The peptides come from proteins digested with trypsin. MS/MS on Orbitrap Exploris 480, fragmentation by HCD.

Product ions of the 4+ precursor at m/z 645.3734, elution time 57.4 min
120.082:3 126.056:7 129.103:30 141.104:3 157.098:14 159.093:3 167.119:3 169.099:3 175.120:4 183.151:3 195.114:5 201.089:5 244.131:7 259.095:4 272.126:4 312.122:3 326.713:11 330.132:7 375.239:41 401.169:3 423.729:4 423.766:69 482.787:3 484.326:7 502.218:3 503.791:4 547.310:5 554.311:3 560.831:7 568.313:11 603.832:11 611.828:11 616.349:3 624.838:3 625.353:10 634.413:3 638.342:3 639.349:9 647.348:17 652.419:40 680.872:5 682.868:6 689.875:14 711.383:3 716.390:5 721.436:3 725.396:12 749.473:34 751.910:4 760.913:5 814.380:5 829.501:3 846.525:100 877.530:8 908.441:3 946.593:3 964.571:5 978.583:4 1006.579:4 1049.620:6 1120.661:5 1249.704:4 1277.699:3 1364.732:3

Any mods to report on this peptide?
None to report.

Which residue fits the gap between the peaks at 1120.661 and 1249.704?
The spacing of 129.043 matches glutamate (E), whose residue mass is 129.043.

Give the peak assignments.
a2 at 129.103, int. PA-CO at 141.104, b2 at 157.098, int. PP-CO at 167.119, int. PA at 169.099, y1 at 175.120, int. PP at 195.114, int. AE at 201.089, b3 at 244.131, int. EE at 259.095, int. AAE at 272.126, int. AEE-H2O at 312.122, y6++ at 326.713, int. AEE at 330.132, y7++ at 375.239, int. AAEE at 401.169, y8++ at 423.766, y4 at 484.326, b6 at 554.311, b12++ at 560.831, b13-H2O++ at 616.349, b13++ at 625.353, int. PGRPLL at 634.413, y6 at 652.419, b14-H2O++ at 680.872, b14++ at 689.875, b15-H2O++ at 716.390, b15++ at 725.396, y7 at 749.473, b16-H2O++ at 751.910, b16++ at 760.913, y8-NH3 at 829.501, y8 at 846.525, b9 at 877.530, y19++ at 964.571, b10 at 978.583, b11 at 1049.620, b12 at 1120.661, b13 at 1249.704

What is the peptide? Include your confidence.
  GVSPGRPLLTAAEEAALVPPPAPLVR, 0.99

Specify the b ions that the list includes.
b2, b3, b6, b9, b10, b11, b12, b13, b14, b15 and b16.

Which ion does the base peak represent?
What appears at m/z 846.525 is y8, namely the last 8 residues (PPPAPLVR), charge 1+.

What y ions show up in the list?
y1, y4, y6, y7, y8 and y19.